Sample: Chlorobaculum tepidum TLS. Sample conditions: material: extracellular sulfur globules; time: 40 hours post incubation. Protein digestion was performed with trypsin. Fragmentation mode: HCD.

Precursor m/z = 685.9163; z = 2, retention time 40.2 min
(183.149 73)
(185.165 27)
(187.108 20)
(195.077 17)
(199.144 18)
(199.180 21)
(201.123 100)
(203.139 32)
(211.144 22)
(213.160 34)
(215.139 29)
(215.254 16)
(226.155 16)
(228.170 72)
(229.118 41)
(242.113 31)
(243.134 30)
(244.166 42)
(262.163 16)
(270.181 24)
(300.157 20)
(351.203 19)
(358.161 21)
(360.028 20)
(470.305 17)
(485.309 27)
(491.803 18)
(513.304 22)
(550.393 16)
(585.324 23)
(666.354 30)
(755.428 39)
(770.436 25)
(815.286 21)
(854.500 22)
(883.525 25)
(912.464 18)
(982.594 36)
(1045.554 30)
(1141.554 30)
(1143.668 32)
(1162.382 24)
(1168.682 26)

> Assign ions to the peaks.
203.139 is y2+ +IA, 1143.668 is y11+, 228.170 is b2+ +VK, 470.305 is b4+ +IE, 585.324 is b5+ +D, 770.436 is b7+ +GK, 883.525 is b8+ +I, 982.594 is b9+ +V, 491.803 is b9++, 1168.682 is b11+ +VS, 211.144 is b2-NH3+, 358.161 is internal IED

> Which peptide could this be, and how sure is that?
VKIEDGKIVVSIA [secure, 99%]